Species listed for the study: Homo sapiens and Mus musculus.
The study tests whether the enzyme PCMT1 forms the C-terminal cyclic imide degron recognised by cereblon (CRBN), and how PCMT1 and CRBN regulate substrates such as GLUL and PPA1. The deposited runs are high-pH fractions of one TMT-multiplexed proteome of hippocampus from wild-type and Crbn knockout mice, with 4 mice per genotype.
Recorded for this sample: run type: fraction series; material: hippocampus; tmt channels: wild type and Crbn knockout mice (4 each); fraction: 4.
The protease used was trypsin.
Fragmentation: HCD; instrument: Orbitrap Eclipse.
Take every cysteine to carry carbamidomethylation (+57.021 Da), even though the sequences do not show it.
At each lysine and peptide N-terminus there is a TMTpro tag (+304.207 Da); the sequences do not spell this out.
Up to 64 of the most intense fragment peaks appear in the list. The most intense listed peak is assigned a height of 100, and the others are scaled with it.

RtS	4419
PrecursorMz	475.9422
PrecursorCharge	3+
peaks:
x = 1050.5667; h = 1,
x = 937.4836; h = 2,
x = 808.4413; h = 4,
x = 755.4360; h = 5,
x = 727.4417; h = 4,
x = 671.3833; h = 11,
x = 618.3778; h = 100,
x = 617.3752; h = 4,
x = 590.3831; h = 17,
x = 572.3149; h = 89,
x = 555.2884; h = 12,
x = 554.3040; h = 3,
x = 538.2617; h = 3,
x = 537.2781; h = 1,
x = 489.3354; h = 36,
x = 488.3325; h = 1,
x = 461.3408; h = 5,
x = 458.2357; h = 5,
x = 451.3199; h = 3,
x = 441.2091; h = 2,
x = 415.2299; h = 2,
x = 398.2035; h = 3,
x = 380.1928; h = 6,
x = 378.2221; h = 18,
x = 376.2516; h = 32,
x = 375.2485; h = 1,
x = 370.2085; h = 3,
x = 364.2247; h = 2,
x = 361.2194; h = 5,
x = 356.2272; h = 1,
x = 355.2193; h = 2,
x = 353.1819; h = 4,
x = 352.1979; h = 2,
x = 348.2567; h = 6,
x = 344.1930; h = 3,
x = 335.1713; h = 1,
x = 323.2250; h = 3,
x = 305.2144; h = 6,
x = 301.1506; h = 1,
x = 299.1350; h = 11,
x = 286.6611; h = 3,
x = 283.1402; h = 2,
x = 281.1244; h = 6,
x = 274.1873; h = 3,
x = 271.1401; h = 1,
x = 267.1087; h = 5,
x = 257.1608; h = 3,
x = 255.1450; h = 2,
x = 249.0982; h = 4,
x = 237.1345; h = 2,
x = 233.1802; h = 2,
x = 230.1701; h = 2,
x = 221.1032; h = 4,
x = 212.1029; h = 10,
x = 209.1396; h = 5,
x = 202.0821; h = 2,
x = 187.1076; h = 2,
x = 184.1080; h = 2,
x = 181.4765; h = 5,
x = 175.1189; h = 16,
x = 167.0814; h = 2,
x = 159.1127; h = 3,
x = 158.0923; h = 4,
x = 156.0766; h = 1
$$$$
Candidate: ALEHVPNSVR (0.99)
Modified residues: only the fixed ones; Precursor mass error: -0.9 ppm; Share of listed intensity explained: 89%; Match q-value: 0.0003; Precursor neutral mass: 1424.805 Da; Residues whose order the peaks leave open: P6-N7
Labelled peaks: 158.0923 is y1-NH3+; 159.1127 is internal-SV-CO; 175.1189 is y1+; 184.1080 is internal-PN-CO; 187.1076 is internal-SV; 202.0821 is internal-NS; 209.1396 is internal-HV-CO; 212.1029 is internal-PN; 237.1345 is internal-HV; 249.0982 is internal-EH-H2O; 257.1608 is y2-NH3+; 267.1087 is internal-EH; 274.1873 is y2+; 281.1244 is internal-PNS-H2O; 283.1402 is internal-NSV-H2O; 286.6611 is y5++; 299.1350 is internal-PNS; 301.1506 is internal-NSV; 305.2144 is tag ion; 344.1930 is y3-NH3+; 348.2567 is a1+; 361.2194 is y3+; 376.2516 is b1+; 378.2221 is b4++; 380.1928 is internal-LEH; 398.2035 is internal-VPNS; 458.2357 is y4-NH3+; 461.3408 is a2+; 489.3354 is b2+; 554.3040 is y5-H2O+; 555.2884 is y5-NH3+; 572.3149 is y5+; 590.3831 is a3+; 618.3778 is b3+; 671.3833 is y6+; 727.4417 is a4+; 755.4360 is b4+; 808.4413 is y7+; 937.4836 is y8+; 1050.5667 is y9+